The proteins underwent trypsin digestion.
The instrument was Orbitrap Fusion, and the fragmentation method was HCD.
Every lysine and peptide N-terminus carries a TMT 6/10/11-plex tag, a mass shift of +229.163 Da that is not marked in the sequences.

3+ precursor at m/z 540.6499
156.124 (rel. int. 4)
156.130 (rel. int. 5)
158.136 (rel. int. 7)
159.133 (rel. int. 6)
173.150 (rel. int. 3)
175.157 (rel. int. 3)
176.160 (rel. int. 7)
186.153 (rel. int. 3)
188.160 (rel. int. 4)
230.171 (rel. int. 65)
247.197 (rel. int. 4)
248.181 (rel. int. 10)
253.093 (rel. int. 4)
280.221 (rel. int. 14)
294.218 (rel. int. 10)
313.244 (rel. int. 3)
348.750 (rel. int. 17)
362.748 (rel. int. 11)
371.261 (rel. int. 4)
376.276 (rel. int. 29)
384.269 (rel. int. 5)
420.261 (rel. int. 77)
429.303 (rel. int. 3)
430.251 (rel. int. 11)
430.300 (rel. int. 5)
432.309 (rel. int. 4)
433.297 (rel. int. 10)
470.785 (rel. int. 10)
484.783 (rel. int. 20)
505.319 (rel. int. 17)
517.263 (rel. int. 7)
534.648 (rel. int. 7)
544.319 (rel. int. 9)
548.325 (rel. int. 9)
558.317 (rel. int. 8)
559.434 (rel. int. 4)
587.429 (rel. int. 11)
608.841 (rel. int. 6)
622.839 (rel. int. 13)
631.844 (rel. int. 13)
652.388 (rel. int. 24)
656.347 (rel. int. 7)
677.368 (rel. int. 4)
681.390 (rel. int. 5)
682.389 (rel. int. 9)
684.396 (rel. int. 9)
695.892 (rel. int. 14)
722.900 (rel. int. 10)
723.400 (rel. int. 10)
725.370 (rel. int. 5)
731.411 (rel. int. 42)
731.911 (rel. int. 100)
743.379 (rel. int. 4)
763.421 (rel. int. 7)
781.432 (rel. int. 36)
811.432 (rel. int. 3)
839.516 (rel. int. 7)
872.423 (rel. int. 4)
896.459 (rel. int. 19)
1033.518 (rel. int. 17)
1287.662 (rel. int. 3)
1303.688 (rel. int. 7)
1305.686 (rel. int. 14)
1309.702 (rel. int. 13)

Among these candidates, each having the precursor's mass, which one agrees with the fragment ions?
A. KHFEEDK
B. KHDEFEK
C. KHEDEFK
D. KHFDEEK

Answer: B
Match counts for b and y ions: 8 for A, 15 for B, 10 for C and 10 for D.

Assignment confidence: 99%
What each peak is:
ion	m/z
y1	376.28
y2	505.32
y3	652.39
y4	781.43
y5	896.46
y6	1033.52
y6(2+)	517.26
b1	587.43
b1(2+)	294.22
b2(2+)	362.75
b3	839.52
b3(2+)	420.26
b4(2+)	484.78
b5(2+)	558.32
b6(2+)	622.84
y4-H2O	763.42
a1	559.43
precursor-H2O(3+)	534.65
cleaved tag	230.17